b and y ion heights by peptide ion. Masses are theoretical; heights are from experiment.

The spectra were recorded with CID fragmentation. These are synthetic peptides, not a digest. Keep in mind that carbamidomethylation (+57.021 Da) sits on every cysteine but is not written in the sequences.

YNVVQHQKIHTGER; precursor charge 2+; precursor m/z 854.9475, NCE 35
(278.114,230) [b2]
(361.183,90) [y3]
(377.182,280) [b3]
(462.231,260) [y4]
(476.250,80) [b4]
(553.297,90) [y9^2+]
(555.806,10) [b9^2+]
(599.290,949) [y5]
(604.309,60) [b5]
(617.326,60) [y10^2+]
(624.336,10) [b10^2+]
(666.860,350) [y11^2+]
(674.860,10) [b11^2+]
(712.374,589) [y6]
(716.394,330) [y12^2+]
(741.368,290) [b6]
(767.892,50) [b13^2+]
(773.416,110) [y13^2+]
(840.469,579) [y7]
(869.426,260) [b7]
(968.527,549) [y8]
(997.521,240) [b8]
(1105.586,999) [y9]
(1110.605,240) [b9]
(1233.645,470) [y10]
(1247.664,190) [b10]
(1332.713,110) [y11]
(1348.712,50) [b11]
(1431.781,20) [y12]
(1534.776,150) [b13]

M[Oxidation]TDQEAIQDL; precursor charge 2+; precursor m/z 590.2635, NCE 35
(247.129,227) [y2]
(375.187,530) [y3]
(488.271,363) [y4]
(492.176,61) [b4]
(559.309,197) [y5]
(621.218,136) [b5]
(688.351,45) [y6]
(692.256,394) [b6]
(805.340,999) [b7]
(933.398,500) [b8]
(1048.425,257) [b9]

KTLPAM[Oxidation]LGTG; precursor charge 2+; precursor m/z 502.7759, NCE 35
(177.087,10) [y2]
(230.150,10) [b2]
(234.108,10) [y3]
(343.234,190) [b3]
(347.193,20) [y4]
(440.287,10) [b4]
(465.260,150) [b9^2+]
(494.228,999) [y5]
(658.359,40) [b6]
(662.318,280) [y7]
(771.443,40) [b7]
(775.402,30) [y8]
(828.465,30) [b8]

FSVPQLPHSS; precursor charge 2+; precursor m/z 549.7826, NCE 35
(235.108,50) [b2]
(330.141,10) [y3]
(334.176,60) [b3]
(383.198,320) [y7^2+]
(427.194,90) [y4]
(431.229,10) [b4]
(432.732,240) [y8^2+]
(453.745,30) [b8^2+]
(476.248,20) [y9^2+]
(497.261,60) [b9^2+]
(540.278,180) [y5]
(559.287,10) [b5]
(668.336,30) [y6]
(672.372,70) [b6]
(765.389,999) [y7]
(864.457,60) [y8]
(951.489,20) [y9]

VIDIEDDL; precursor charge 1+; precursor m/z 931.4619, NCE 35
(328.187,100) [b3]
(441.271,120) [b4]
(491.198,70) [y4]
(570.313,230) [b5]
(604.282,110) [y5]
(685.340,320) [b6]
(719.309,130) [y6]
(800.367,999) [b7]
(832.393,20) [y7]

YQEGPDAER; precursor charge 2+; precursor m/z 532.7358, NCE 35
(175.119,30) [y1]
(292.129,470) [b2]
(304.162,20) [y2]
(375.199,50) [y3]
(387.175,10) [y7^2+]
(421.172,230) [b3]
(451.204,80) [y8^2+]
(478.193,50) [b4]
(490.226,10) [y4]
(587.278,120) [y5]
(644.300,410) [y6]
(690.273,40) [b6]
(761.310,10) [b7]
(773.342,999) [y7]
(890.353,20) [b8]

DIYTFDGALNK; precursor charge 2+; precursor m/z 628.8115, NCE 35
(229.118,197) [b2]
(261.156,70) [y2]
(374.240,113) [y3]
(392.182,183) [b3]
(445.277,42) [y4]
(493.229,267) [b4]
(502.298,197) [y5]
(514.756,816) [y9^2+]
(571.298,42) [y10^2+]
(617.325,380) [y6]
(640.298,42) [b5]
(755.325,141) [b6]
(764.394,577) [y7]
(812.346,28) [b7]
(865.441,703) [y8]
(883.383,141) [b8]
(996.467,127) [b9]
(1028.505,999) [y9]
(1110.510,70) [b10]

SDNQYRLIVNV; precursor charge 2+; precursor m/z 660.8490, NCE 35
(232.129,300) [y2]
(331.198,290) [y3]
(357.237,20) [y6^2+]
(444.282,70) [y4]
(445.168,40) [b4]
(495.754,130) [b8^2+]
(545.288,330) [b9^2+]
(557.366,80) [y5]
(559.819,20) [y9^2+]
(602.309,579) [b10^2+]
(608.231,80) [b5]
(617.333,20) [y10^2+]
(713.467,90) [y6]
(764.332,120) [b6]
(876.530,90) [y7]
(877.416,150) [b7]
(990.500,889) [b8]
(1089.569,999) [b9]

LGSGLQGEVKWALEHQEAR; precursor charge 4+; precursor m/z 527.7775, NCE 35
(171.113,30) [b2]
(246.156,40) [y2]
(258.145,10) [b3]
(320.662,20) [y5^2+]
(375.199,20) [y3]
(380.525,20) [y9^3+]
(441.725,20) [y7^2+]
(456.246,180) [y11^3+]
(477.244,30) [y8^2+]
(485.272,90) [b10^2+]
(499.260,30) [y12^3+]
(503.257,40) [y4]
(518.267,190) [y13^3+]
(556.309,20) [b6]
(560.953,240) [y14^3+]
(570.283,80) [y9^2+]
(598.648,120) [y15^3+]
(617.655,220) [y16^3+]
(621.651,30) [b17^3+]
(634.331,20) [y10^2+]
(646.666,999) [y17^3+]
(665.673,889) [y18^3+]
(683.865,20) [y11^2+]
(776.897,40) [y13^2+]
(840.926,10) [y14^2+]
(841.441,20) [b9]

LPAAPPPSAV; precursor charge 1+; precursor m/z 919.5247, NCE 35
(373.208,40) [y4]
(450.271,30) [b5]
(470.261,180) [y5]
(567.314,999) [y6]
(638.351,70) [y7]
(731.409,20) [b8]
(802.446,80) [b9]
(806.441,10) [y9]

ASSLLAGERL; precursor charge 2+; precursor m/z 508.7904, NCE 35
(159.076,10) [b2]
(246.108,10) [b3]
(288.203,100) [y2]
(329.698,10) [y6^2+]
(359.193,80) [b4]
(386.240,50) [y7^2+]
(417.246,110) [y3]
(429.756,140) [y8^2+]
(443.243,749) [b9^2+]
(472.277,370) [b5]
(473.272,120) [y9^2+]
(474.267,999) [y4]
(543.314,460) [b6]
(545.304,899) [y5]
(600.335,70) [b7]
(658.388,440) [y6]
(729.378,50) [b8]
(771.472,150) [y7]
(858.504,70) [y8]
(885.479,110) [b9]